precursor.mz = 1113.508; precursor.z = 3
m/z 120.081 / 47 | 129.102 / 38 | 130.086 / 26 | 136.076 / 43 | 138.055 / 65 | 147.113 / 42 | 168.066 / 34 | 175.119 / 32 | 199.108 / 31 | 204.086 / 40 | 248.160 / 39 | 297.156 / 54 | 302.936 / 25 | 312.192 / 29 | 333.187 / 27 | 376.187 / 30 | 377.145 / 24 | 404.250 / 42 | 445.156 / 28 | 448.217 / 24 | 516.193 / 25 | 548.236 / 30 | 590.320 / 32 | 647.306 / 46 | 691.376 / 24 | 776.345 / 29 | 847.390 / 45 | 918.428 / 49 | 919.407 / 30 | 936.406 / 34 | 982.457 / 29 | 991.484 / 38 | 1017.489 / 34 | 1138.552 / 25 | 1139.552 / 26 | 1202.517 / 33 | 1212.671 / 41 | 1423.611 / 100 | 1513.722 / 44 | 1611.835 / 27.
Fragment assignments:
175.119 → y1 +R
333.187 → y3 +AS
448.217 → y4 +D
1423.611 → y12
548.236 → b4
647.306 → b5 +V
776.345 → b6 +E
847.390 → b7 +A
918.428 → b8 +A
1017.489 → b9 +V
1202.517 → y22-17(2+)
297.156 → internal-PAQ
376.187 → internal-FID
120.081 → immonium F
First choice: (ac)-FTEQVEAAVEALSSDPAQPMDENEFIDASR
Certainty: low, 40%
Neutral mass: 3337.502 Da

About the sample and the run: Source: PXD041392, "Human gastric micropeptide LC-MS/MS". The sample was sourced from Homo sapiens. The sample: extract: 3-10 kDa ultrafiltration fraction. The proteins had been digested by trypsin. Instrument: Orbitrap Fusion Lumos (fragmentation by HCD).